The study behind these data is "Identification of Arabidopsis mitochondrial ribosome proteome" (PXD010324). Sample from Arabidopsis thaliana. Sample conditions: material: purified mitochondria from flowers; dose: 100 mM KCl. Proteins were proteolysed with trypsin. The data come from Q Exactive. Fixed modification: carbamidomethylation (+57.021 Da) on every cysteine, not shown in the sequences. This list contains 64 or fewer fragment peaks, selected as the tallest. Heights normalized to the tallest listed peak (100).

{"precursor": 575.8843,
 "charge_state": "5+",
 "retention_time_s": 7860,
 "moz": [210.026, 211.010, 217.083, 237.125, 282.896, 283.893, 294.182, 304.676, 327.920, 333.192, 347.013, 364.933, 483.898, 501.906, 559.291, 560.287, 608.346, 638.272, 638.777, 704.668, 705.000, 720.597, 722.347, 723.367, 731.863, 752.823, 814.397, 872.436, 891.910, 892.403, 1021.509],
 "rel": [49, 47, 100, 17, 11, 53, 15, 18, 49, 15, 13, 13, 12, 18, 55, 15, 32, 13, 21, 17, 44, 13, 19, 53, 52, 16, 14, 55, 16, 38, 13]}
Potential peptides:
#1 VVGGANHSHATKDLHDAIASGNYPEWK via the M+1 peak (50%)
#2 none of these (50%)
What each peak is:
m/z 333.192: y2
m/z 559.291: y4
m/z 722.347: b8